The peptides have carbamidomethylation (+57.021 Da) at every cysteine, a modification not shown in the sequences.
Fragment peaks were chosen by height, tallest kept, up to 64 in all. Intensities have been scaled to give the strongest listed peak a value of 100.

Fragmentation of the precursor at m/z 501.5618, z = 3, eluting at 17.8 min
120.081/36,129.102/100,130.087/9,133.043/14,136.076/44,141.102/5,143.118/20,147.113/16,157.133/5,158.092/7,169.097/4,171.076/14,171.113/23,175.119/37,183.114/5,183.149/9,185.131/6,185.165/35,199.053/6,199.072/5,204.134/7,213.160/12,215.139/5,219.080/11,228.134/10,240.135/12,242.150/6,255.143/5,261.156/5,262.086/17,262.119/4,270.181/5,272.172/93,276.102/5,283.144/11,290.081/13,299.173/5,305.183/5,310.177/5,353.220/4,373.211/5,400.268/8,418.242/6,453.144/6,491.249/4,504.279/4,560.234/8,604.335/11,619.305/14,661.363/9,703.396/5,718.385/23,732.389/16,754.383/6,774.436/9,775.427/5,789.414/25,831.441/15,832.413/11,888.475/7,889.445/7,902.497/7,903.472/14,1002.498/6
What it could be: {"CEYFNAGGSVKDR": "99%"}
Mods: only the fixed ones
Molecular formula: C63H95N19O22S
Calculated monoisotopic mass: 1501.6620 Da
Neutral mass: 1501.664 Da
Order not fixed by the main ion series: C1-E2, N5-A6, G8-V10, K11-D12
Peak identities: {"120.081": "immonium F", "133.043": "a(1)", "136.076": "immonium Y", "158.092": "y(1)-17", "175.119": "y(1)", "262.086": "a(2)", "290.081": "b(2)", "418.242": "y(3)", "453.144": "b(3)", "661.363": "y(6)", "718.385": "y(7)", "903.472": "y(9)"}

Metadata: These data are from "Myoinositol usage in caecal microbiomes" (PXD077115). Material from Gallus gallus was analysed. Sample details: material: enrichment culture cell pellet from caecal digesta; treatment: 13C-labelled myo-inositol, 1 mM; dose: 1 mM; time: 8 hour incubation; medium: anaerobic minimal medium, 39 °C. Enzyme: trypsin. The peptide ions were fragmented by HCD; the mass spectrometer was Q Exactive HF.